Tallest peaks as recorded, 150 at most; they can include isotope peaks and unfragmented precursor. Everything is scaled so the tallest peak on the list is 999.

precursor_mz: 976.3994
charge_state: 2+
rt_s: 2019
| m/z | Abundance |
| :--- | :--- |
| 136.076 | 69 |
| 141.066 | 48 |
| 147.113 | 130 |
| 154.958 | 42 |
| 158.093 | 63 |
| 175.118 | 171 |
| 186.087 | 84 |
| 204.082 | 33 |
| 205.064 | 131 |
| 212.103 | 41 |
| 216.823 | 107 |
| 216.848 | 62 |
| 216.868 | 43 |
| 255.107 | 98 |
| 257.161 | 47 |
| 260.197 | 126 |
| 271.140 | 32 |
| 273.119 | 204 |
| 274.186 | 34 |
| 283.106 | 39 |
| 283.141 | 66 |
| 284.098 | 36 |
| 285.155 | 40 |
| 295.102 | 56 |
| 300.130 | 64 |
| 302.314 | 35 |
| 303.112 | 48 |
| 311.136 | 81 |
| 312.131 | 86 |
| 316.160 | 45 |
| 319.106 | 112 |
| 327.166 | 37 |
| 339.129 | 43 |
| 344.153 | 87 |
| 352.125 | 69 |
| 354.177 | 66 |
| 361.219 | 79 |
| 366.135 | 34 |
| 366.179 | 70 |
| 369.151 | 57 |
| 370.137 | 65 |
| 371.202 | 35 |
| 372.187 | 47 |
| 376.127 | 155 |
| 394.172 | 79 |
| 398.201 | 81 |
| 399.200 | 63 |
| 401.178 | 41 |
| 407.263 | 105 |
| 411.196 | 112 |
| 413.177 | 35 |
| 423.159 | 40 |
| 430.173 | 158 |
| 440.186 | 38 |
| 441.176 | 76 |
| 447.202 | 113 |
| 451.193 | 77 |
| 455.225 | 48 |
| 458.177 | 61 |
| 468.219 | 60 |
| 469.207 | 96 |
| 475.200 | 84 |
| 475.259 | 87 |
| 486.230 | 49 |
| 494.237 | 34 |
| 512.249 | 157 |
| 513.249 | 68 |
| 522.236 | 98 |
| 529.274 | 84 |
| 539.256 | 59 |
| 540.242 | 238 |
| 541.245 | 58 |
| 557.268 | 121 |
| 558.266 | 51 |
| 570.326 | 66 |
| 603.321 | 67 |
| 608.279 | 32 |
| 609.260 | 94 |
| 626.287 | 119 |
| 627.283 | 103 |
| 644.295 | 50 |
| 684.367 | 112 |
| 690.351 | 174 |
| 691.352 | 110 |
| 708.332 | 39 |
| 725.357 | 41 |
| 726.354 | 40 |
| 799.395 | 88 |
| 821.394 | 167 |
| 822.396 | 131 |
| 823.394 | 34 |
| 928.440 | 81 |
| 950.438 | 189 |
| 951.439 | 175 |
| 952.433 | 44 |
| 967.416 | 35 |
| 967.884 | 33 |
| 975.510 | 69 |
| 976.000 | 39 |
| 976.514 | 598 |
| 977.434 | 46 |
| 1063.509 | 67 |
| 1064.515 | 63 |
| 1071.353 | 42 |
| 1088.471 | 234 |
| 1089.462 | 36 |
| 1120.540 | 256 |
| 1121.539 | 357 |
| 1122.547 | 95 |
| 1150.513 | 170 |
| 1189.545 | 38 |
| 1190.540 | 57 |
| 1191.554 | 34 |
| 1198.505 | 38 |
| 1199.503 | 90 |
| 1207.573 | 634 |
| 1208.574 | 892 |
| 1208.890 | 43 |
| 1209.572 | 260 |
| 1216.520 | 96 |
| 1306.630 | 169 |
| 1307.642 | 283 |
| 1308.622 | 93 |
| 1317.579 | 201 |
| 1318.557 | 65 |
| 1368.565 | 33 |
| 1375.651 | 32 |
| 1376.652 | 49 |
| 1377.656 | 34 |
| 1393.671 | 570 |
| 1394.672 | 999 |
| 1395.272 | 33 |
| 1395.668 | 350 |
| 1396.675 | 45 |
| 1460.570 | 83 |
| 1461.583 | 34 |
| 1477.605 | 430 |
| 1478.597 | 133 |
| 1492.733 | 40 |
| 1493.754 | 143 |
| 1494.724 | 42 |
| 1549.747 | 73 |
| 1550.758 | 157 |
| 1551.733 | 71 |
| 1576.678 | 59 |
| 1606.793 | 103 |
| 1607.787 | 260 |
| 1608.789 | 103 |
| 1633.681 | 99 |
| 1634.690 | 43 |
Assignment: M(ox)GNGVC(cam)TQC(cam)EDNYFLK (confident)
Calculated monoisotopic mass: 1950.7910 Da | Share of listed intensity explained: 20% | Cleavages seen: 14 of 15 | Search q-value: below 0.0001
Peak annotations: 147.113: y1, 260.197: y2, 407.263: y3, 570.326: y4, 684.367: y5, 799.395: y6, 928.440: y7, 1088.471: y8, 1216.520: y9, 1317.579: y10, 1477.605: y11, 1576.678: y12, 1633.681: y13, 205.064: b2, 319.106: b3, 376.127: b4, 475.200: b5, 1198.505: y9-H2O, 1199.503: y9-NH3, 1460.570: y11-NH3, 141.066: b2-CH4SO, 255.107: b3-CH4SO, 312.131: b4-CH4SO, 411.196: b5-CH4SO, 458.177: b5-NH3, 447.202: a5, 967.884: precursor-NH3++, 136.076: Y immonium, 1461.583: y11-NH3 isotope, 1478.597: y11 isotope, 1634.690: y13 isotope
Probable second peptide in the scan: ASNAGGVSVSGLEMSQNSVR, charge 2, m/z 975.47; its peaks: 175.118: y1, 273.119: b3, 274.186: y2, 344.153: b4, 361.219: y3, 401.178: b5, 475.259: y4, 557.268: b7, 603.321: y5, 644.295: b8, 690.351: y6, 821.394: y7, 950.438: y8, 1120.540: y10, 1207.573: y11, 1306.630: y12, 1393.671: y13, 1492.733: y14

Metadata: The sample was obtained from Giardia duodenalis assemblage B. Peptides were generated by digestion with trypsin. Spectra were recorded on Q Exactive HF using HCD fragmentation.